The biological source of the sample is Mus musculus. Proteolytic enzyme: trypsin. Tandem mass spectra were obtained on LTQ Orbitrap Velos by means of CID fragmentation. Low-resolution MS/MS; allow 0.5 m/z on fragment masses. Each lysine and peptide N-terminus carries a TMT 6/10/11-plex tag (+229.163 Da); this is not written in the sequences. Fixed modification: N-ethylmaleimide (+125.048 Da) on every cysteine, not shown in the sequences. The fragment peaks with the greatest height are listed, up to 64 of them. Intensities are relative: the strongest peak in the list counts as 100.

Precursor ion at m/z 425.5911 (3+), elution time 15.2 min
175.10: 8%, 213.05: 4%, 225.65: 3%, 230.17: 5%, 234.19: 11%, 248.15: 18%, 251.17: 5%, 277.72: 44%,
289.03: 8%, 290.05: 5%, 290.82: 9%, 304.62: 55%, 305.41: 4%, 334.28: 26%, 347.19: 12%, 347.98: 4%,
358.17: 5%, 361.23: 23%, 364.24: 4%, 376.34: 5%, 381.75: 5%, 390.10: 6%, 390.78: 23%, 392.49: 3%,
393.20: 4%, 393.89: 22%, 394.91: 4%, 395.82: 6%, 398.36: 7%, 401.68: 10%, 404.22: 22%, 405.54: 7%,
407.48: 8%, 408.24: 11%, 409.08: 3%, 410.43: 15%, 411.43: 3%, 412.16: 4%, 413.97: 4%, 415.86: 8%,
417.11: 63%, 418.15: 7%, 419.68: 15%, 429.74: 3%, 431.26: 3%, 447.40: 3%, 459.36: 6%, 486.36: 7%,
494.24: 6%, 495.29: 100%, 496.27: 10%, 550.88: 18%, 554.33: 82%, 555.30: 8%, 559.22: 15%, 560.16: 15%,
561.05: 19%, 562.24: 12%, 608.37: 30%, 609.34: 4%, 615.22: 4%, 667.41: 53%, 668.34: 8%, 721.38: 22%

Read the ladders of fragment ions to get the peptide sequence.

Neutral precursor mass: 1273.751 Da, from m/z 425.5911 at charge 3+.

y ladder from the C-terminus, baseline water + proton = 19.018:
y1 175.10: +156.08 = R
y3 417.11: +242.01 = a gap (could be E + L/I, or N + Q, in either order)
y4 554.33: +137.22 = H
y5 667.41: +113.08 = L/I
Remainder from the last y ion to MH+: 607.35 = a gap, not read here

b ions: N-terminus first, starting mass one proton (1.007):
b1 358.17: +357.16 = Q with the terminal +229.16
b2 495.29: +137.12 = H
b3 608.37: +113.08 = L/I
b4 721.38: +113.01 = L/I

These steps get as far as QHLLH(242.01 Da)R, leaving the gaps open. Any L could be I.

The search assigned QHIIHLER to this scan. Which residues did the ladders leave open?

242.01 Da is LE, whose residues add up to 242.127.
The whole peptide comes to 1273.746 Da, against 1273.751 measured.

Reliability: near certain
Matched peaks:
175.10: y1
248.15: b2(2+)
277.72: y4(2+)
304.62: b3(2+)
334.28: y5(2+)
358.17: b1
361.23: b4(2+)
390.78: y6(2+)
417.11: y3
418.15: y3 iso1
419.68: precursor-H2O(3+)
429.74: b5(2+)
459.36: y7(2+)
486.36: b6(2+)
495.29: b2
496.27: b2 iso1
550.88: b7(2+)
554.33: y4
555.30: y4 iso1
608.37: b3
609.34: b3 iso1
667.41: y5
668.34: y5 iso1
721.38: b4